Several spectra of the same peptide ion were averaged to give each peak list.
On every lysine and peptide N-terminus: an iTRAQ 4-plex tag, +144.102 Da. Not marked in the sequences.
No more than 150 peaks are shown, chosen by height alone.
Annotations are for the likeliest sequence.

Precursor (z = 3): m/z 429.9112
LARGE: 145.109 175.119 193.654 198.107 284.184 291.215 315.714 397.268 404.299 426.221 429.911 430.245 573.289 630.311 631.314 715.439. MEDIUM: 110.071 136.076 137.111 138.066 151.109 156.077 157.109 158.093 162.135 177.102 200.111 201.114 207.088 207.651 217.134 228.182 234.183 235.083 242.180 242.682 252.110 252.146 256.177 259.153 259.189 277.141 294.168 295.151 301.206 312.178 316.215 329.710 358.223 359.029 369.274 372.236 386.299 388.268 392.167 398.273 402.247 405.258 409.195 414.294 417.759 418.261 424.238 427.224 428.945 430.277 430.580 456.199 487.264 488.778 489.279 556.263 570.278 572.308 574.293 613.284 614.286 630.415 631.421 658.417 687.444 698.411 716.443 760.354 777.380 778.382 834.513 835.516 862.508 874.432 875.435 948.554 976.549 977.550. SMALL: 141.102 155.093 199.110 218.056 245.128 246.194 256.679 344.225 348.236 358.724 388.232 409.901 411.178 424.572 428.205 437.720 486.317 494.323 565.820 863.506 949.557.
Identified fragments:
  175.119 y1
  312.178 y2
  426.221 y3
  573.289 y4
  630.311 y5
  777.380 y6
  874.432 y7
  437.720 y7^2
  151.109 b1^2
  414.294 b2
  207.651 b2^2
  256.177 b3^2
  658.417 b4
  329.710 b4^2
  715.439 b5
  358.223 b5^2
  862.508 b6
  976.549 b7
  488.778 b7^2
  157.109 y1-18
  158.093 y1-17
  294.168 y2-18
  295.151 y2-17
  409.195 y3-17
  556.263 y4-17
  613.284 y5-17
  760.354 y6-17
  397.268 b2-17
  494.323 b3-17
  698.411 b5-17
  386.299 a2
  630.415 a4
  687.444 a5
  834.513 a6
  948.554 a7
  424.238 p-17^3
  429.911 p^3
  217.134 internal PF-28
  245.128 internal PF
  252.110 internal NH
  456.199 internal GFNH
  110.071 H immonium
  145.109 intact tag
  256.679 b3^2 isotope
  358.724 b5^2 isotope
  398.273 b2-17 isotope
  424.572 p-17^3 isotope
  427.224 y3 isotope
  430.245 p^3 isotope
  430.580 p^3 2nd isotope
  489.279 b7^2 isotope
  574.293 y4 isotope
  614.286 y5-17 isotope
  631.314 y5 isotope
  631.421 a4 isotope
  716.443 b5 isotope
  778.382 y6 isotope
  835.516 a6 isotope
  863.506 b6 isotope
  875.435 y7 isotope
  949.557 a7 isotope
  977.550 b7 isotope
Assignment: RIPFGFNHR
Chance of being right: 0.99
PTMs: only the fixed ones | Elemental formula: C57[13C]3H90N19[15N]O12 | Calculated mass: 1286.7118 Da | Bond coverage: 8 of 8 | Residues the ladder does not order: none

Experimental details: The specimen is from Plasmodium falciparum. Fragmented using HCD.